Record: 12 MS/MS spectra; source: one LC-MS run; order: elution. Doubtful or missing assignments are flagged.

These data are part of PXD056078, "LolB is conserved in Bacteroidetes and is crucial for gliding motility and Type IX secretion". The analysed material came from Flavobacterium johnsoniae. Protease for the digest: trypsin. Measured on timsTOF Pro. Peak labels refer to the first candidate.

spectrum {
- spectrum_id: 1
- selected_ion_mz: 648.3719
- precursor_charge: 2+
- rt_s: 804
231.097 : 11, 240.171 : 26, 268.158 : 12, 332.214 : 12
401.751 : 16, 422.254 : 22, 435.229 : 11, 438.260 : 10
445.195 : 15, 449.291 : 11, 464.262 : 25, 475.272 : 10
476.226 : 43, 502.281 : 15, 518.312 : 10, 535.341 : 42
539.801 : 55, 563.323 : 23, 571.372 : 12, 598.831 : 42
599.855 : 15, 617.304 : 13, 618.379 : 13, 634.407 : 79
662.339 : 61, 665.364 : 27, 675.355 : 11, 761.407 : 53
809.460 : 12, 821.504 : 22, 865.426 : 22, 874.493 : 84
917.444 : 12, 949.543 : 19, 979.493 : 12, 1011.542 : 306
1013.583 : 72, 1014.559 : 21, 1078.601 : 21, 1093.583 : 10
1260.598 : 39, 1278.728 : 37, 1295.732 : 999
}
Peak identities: 476.226: y4, 662.339: y6 +SV, 761.407: y7 +V, 874.493: y8 +L, 1011.542: y9 +H, 598.831: y10^2 +K[Carbamidomethyl], 422.254: b3 +VK[Carbamidomethyl]H, 535.341: b4 +L, 634.407: b5 +V, 949.543: b8 +SVE, 475.272: b8^2, 1078.601: b9 +E, 539.801: b9^2, 518.312: b4-17, 401.751: b7-18^2, 1295.732: prec, 445.195: internal SVEE
Assignment: VK[Carbamidomethyl]HLVSVEEAK [75%]

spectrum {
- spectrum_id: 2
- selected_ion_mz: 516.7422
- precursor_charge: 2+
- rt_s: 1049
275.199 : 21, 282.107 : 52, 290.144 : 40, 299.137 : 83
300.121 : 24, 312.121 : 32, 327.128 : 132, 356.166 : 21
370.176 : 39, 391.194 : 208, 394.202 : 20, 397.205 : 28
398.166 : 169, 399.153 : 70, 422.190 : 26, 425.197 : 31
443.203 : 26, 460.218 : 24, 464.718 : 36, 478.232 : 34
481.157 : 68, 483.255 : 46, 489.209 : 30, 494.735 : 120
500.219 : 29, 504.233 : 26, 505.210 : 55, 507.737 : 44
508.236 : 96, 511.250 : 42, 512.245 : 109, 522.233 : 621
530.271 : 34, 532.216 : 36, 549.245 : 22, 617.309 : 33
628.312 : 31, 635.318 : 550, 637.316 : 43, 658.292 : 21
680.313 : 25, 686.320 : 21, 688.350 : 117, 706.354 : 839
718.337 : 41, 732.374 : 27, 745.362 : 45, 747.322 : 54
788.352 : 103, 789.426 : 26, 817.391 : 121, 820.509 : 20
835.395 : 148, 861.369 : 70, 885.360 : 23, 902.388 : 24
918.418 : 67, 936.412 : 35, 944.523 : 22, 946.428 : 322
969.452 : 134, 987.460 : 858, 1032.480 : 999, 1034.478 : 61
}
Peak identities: 290.144: y2 +DR, 391.194: y3 +T, 522.233: y4 +M, 635.318: y5 +I, 706.354: y6 +A, 835.395: y7 +E, 327.128: b3 +NT[Dehydrated]E, 398.166: b4 +A, 511.250: b5 +I, 505.210: y4-17, 617.309: y5-18, 688.350: y6-18, 817.391: y7-18, 299.137: a3, 483.255: a5, 507.737: prec-18^2, 1032.480: prec, 397.205: internal T[Dehydrated]EAI
Assignment: NT[Dehydrated]EAIMTDR [85%]

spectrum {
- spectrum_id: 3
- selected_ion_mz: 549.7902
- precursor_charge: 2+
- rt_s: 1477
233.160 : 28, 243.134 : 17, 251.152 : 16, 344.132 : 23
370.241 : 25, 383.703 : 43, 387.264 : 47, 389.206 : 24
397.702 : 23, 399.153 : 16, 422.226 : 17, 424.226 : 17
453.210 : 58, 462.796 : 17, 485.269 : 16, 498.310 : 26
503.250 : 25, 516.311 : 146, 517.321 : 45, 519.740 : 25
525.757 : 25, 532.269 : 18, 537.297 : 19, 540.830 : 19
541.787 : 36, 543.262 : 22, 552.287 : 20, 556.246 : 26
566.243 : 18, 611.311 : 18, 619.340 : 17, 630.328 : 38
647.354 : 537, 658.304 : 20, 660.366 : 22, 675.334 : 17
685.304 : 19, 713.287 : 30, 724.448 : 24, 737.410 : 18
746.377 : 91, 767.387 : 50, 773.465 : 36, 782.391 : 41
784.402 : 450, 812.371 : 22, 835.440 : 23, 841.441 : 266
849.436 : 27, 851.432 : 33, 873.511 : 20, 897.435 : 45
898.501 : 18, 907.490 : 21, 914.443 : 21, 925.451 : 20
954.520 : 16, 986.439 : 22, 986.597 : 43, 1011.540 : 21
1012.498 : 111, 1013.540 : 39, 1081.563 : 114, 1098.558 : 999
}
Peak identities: 387.264: y3 +VIR, 516.311: y4 +E, 647.354: y5 +M, 841.441: y6 +H[Carbamidomethyl], 954.520: y7 +I, 1011.540: y8 +G, 370.241: y3-17, 498.310: y4-18, 630.328: y5-17
Assignment: SGIH[Carbamidomethyl]MEVIR [55%] / [Carbamidomethyl]-SGIHMEVIR [5%]

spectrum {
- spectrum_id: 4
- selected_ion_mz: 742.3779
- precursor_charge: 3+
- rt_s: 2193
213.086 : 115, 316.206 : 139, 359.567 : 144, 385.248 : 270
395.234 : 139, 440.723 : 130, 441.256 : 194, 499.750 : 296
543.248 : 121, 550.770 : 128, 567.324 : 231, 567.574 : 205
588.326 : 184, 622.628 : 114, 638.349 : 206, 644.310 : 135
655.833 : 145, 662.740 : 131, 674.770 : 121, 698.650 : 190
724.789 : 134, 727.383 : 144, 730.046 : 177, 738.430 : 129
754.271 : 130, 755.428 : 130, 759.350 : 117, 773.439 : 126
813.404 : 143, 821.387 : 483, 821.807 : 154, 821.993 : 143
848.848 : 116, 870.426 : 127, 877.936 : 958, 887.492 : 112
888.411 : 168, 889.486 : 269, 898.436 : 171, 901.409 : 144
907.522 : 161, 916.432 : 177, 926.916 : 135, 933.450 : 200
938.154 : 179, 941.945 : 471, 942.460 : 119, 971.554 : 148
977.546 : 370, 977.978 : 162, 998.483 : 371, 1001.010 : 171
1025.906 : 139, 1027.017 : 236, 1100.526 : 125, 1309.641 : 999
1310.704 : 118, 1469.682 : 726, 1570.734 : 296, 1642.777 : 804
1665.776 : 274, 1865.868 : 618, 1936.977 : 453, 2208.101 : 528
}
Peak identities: 588.326: y4, 998.483: y8, 499.750: y8^2, 1309.641: y11 +PIT, 1469.682: y12 +C[Carbamidomethyl], 1570.734: y13 +T, 821.387: y14^2 +A, 877.936: y15^2 +I, 1027.017: y18^2 +VAQ, 1865.868: y16-17, 933.450: y16-17^2, 567.324: b6-17, 638.349: b7-17, 898.436: b9-18
Assignment: ATVAQIATC[Carbamidomethyl]PITGEAH[Oxidation]LYHR [35%]

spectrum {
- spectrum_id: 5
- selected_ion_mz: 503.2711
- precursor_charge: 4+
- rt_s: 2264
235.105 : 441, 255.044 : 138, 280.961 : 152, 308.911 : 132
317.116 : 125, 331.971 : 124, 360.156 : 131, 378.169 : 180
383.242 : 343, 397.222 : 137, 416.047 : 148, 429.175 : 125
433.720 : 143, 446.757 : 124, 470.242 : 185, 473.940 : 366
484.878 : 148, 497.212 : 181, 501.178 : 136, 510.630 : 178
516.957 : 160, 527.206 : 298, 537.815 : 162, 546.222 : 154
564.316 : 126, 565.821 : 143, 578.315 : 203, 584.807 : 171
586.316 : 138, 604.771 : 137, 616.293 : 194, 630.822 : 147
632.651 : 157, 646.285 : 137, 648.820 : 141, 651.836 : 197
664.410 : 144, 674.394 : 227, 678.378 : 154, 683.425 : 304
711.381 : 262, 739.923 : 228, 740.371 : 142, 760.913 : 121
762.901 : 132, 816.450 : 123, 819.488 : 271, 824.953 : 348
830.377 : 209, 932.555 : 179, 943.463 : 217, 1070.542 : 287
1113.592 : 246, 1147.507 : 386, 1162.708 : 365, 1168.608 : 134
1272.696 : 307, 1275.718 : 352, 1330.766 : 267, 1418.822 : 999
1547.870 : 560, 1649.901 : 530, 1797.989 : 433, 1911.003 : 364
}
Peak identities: 383.242: y3 +HVK, 819.488: y7, 674.394: y12^2, 1418.822: y13 +A, 1547.870: y14 +E, 824.953: y15^2 +T, 1911.003: y17 +DF, 664.410: y6-18, 1330.766: y12-17, 816.450: y15-17^2, 360.156: internal FTE-18, 378.169: internal FTE
Assignment: VDFTEAADKTIHTVVHVK [80%]

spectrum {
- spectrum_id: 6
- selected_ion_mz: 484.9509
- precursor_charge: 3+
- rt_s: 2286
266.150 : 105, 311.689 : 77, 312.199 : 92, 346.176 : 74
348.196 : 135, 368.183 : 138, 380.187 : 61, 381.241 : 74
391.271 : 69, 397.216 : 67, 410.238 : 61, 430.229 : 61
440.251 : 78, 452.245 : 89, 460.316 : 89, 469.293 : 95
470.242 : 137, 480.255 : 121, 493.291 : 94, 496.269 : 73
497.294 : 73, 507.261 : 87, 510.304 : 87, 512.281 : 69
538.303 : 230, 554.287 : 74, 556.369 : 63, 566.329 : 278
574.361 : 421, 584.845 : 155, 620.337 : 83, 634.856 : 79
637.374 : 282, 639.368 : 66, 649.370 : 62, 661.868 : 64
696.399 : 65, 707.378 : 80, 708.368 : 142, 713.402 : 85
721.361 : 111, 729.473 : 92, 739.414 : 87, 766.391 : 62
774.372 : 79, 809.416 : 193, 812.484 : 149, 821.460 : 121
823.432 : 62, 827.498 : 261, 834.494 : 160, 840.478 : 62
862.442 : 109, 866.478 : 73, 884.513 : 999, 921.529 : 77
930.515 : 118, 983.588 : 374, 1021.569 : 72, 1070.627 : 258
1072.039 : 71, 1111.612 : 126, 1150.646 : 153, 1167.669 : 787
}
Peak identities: 460.316: y4, 574.361: y5 +N, 827.498: y8 +GT[Dehydrated]I, 884.513: y9 +G, 983.588: y10 +V, 1070.627: y11 +S, 1167.669: y12 +P, 634.856: y13^2 +T, 1150.646: y12-17, 661.868: y14-17^2, 452.245: b5-18
Assignment: LATPSVGGT[Dehydrated]INIVTK [85%]

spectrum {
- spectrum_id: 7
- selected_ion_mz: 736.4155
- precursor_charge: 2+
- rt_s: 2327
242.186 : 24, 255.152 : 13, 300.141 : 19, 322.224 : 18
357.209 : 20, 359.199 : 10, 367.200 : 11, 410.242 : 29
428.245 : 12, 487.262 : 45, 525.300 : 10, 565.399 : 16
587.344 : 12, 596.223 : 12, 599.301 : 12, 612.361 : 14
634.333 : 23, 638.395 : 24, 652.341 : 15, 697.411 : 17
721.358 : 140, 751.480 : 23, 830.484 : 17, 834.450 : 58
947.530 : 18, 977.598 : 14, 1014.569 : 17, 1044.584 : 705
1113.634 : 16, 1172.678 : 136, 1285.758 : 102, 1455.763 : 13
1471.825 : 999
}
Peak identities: 359.199: y3 +SPR, 487.262: y5 +GA, 634.333: y6 +F, 721.358: y7 +S, 834.450: y8 +I, 947.530: y9 +L, 1044.584: y10 +P, 1172.678: y11 +K, 1285.758: y12 +L, 428.245: b4, 525.300: b5 +P, 638.395: b6 +L, 751.480: b7 +I, 1113.634: b11, 410.242: b4-18, 1471.825: prec, 242.186: internal LK
Assignment: ADLKPLISFGASPR [99%]

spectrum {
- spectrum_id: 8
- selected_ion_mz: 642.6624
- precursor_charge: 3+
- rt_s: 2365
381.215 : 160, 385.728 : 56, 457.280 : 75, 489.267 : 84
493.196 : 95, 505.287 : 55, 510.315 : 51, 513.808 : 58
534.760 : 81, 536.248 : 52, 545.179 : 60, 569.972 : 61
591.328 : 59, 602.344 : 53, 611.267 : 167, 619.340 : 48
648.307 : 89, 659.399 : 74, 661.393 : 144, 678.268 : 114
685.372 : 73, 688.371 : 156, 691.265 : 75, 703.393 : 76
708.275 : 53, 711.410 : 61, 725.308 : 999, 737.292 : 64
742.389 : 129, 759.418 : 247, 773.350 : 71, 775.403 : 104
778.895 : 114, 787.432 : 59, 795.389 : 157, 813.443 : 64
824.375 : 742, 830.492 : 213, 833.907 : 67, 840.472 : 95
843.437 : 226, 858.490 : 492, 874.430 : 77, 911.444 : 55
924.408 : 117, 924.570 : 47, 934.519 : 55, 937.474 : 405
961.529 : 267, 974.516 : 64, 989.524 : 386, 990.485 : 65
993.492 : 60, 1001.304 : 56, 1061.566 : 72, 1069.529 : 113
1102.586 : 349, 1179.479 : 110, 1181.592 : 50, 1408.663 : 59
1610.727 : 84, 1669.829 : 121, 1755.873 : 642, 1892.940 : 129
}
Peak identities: 381.215: y3 +SFK, 611.267: y5 +DD, 725.308: y6 +N, 824.375: y7 +V, 937.474: y8 +L, 534.760: y9^2 +M, 778.895: y13^2, 1755.873: y15 +AQ, 759.418: b7, 858.490: b8 +V, 989.524: b9 +M, 1102.586: b10 +L, 708.275: y6-17, 833.907: y14-18^2, 685.372: b6-17, 742.389: b7-17, 840.472: b8-18, 830.492: a8, 961.529: a9
Assignment: AVAQK[Carbamidomethyl]FGVMLVNDDSFK [70%]

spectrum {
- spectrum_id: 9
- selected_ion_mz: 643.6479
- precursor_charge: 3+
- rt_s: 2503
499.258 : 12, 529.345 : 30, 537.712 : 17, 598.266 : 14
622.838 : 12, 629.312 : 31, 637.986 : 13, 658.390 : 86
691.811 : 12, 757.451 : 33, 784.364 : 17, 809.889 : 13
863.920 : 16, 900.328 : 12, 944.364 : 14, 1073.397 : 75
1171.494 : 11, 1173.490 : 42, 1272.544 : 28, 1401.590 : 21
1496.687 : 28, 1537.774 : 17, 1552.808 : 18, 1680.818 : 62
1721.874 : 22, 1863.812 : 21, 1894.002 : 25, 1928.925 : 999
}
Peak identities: 529.345: y5, 658.390: y6 +E, 757.451: y7 +V, 1496.687: y13, 784.364: y14^2 +A, 1680.818: y15 +I, 944.364: b8, 1073.397: b9 +E, 1928.925: prec
Assignment: TFIATDQEEVVEGVVVR, carrying a calcium ion in place of two protons (+37.947 Da) at an undetermined site [90%]

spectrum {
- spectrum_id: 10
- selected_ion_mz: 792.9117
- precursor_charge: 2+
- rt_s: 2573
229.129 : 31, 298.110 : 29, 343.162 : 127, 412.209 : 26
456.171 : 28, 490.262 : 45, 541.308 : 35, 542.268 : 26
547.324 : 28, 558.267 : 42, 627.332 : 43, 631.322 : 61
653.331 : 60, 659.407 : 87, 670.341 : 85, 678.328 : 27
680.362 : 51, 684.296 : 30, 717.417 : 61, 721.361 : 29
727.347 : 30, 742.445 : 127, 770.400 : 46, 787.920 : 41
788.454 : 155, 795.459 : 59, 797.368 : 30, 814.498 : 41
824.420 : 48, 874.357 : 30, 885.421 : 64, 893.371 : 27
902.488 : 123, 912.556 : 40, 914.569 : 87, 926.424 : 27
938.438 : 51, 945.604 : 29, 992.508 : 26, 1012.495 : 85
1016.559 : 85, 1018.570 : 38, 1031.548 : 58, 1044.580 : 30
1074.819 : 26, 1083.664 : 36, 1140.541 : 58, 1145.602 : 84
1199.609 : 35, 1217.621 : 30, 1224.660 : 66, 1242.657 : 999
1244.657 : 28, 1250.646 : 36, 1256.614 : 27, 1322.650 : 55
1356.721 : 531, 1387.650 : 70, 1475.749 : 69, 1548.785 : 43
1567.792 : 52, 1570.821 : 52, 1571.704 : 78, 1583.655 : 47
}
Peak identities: 659.407: y6, 788.454: y7 +E, 1016.559: y9 +DI, 1145.602: y10 +E, 1242.657: y11 +P, 1356.721: y12 +N, 343.162: b3 +DIN, 684.296: b6 +PED, 797.368: b7 +I, 926.424: b8 +E, 1224.660: y11-18, 670.341: y12-17^2, 456.171: internal NPED
Assignment: DINPEDIESVNVLK [99%]

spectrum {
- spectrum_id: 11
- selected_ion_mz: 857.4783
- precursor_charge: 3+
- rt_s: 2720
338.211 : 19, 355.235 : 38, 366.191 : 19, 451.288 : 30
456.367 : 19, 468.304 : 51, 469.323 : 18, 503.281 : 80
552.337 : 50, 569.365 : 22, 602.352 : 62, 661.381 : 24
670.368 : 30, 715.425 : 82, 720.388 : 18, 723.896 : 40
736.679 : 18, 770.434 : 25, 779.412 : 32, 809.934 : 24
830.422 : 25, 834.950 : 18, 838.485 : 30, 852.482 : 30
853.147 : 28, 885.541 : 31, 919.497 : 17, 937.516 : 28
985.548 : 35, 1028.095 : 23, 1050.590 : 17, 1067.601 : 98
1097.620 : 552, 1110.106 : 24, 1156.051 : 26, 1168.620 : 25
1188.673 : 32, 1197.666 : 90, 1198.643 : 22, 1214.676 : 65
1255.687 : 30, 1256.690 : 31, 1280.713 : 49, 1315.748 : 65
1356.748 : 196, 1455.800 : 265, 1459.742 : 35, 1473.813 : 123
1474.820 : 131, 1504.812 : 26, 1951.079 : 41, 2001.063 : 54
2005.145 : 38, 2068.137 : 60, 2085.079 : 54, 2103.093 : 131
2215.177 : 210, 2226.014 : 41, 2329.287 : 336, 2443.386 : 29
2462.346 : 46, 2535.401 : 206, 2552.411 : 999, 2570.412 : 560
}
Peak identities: 503.281: y4, 602.352: y5 +V, 715.425: y6 +I, 885.541: y8 +GL, 1097.620: y10 +PD, 1255.687: y12 +GT, 1356.748: y13 +T, 937.516: y17^2, 2103.093: y19 +TQ, 2329.287: y21 +LL, 355.235: b3 +QLL, 569.365: b5 +LT, 1067.601: b9, 1214.676: b10 +F, 1315.748: b11 +T, 1473.813: b13 +GT, 2068.137: b19, 670.368: y13-17^2, 2085.079: y19-18, 338.211: b3-17, 451.288: b4-17, 552.337: b5-17, 1050.590: b9-17, 1197.666: b10-17, 1455.800: b13-18, 919.497: b17-18^2, 1951.079: b18-18, 2570.412: prec, 1256.690: y12 iso1, 1474.820: b13 iso1
Assignment: QLLLTQK[Carbamidomethyl]ANFTGTPDGLIVIENK [70%]

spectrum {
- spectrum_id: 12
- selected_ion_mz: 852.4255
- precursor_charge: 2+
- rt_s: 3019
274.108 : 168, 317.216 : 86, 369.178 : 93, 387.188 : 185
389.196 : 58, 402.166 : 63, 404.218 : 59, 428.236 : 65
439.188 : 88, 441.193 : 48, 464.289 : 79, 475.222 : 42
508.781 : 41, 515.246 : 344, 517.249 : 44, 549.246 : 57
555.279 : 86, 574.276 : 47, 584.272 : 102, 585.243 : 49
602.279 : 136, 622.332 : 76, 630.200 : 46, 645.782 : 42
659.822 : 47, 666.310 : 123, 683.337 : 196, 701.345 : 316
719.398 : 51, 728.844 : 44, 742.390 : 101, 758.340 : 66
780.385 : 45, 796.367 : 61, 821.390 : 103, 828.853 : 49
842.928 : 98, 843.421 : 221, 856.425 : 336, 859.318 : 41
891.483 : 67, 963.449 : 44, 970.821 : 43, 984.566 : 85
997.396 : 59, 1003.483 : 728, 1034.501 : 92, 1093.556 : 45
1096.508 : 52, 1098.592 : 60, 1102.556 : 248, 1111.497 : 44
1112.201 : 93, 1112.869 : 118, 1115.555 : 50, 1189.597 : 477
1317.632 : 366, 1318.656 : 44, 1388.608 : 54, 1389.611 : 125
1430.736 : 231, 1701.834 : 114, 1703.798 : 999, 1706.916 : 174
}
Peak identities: 317.216: y3 +AVK, 464.289: y4 +F, 856.425: y7 +DNY, 1003.483: y8 +F, 1102.556: y9 +V, 1189.597: y10 +S, 1317.632: y11 +Q, 1430.736: y12 +L, 780.385: y13^2 +E, 274.108: b3 +SGE, 387.188: b4 +L, 515.246: b5 +Q, 602.279: b6 +S, 701.345: b7 +V, 963.449: b9 +FD, 369.178: b4-18, 584.272: b6-18, 585.243: b6-17, 683.337: b7-18, 843.421: prec-18^2
Assignment: SGELQSVFDNYFAVK [99%]